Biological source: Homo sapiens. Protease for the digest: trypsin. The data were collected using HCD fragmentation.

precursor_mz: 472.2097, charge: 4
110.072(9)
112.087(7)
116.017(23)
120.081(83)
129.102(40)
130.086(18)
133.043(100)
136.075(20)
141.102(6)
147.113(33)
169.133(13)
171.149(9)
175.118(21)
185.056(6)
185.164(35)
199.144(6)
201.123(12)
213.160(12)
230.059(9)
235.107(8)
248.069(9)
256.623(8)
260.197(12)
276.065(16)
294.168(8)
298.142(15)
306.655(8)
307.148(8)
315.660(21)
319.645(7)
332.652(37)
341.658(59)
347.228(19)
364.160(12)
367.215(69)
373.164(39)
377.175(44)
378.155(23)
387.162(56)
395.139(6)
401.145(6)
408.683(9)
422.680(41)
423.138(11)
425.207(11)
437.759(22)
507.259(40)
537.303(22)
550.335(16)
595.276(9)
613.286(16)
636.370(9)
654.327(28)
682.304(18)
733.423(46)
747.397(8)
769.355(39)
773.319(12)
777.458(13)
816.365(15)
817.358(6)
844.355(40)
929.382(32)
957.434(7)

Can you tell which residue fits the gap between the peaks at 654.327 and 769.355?
The spacing comes out at 115.028. That corresponds to aspartate (D), residue mass 115.027.

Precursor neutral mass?
From (m/z − 1.00728) × 4 we get 1884.810 Da.

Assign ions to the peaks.
147.11 is y(1), 260.20 is y(2), 347.23 is y(3), 507.26 is y(4), 654.33 is y(5), 769.36 is y(6), 929.38 is y(7), 294.17 is b(2), 425.21 is b(3), 256.62 is b(4)++, 613.29 is b(5), 307.15 is b(5)++, 773.32 is b(6), 387.16 is b(6)++, 844.36 is b(7), 422.68 is b(7)++, 957.43 is b(8), 373.16 is b(9)+++, 129.10 is y(1)-H2O, 130.09 is y(1)-NH3, 595.28 is b(5)-H2O, 298.14 is b(5)-H2O++, 378.16 is b(6)-H2O++, 816.37 is a(7), 201.12 is int(SL), 230.06 is int(C[Carbamidomethyl]S-H2O), 248.07 is int(C[Carbamidomethyl]S), 276.07 is int(C[Carbamidomethyl]D), 395.14 is int(FC[Carbamidomethyl]S), 110.07 is immonium H, 112.09 is immonium R-NH3, 120.08 is immonium F, 133.04 is immonium C(cam)

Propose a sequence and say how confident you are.
RHMSTC[Carbamidomethyl]ALC[Carbamidomethyl]DFC[Carbamidomethyl]SLK (0.99)

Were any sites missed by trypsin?
Cleavage did not occur after R1; the total is 1.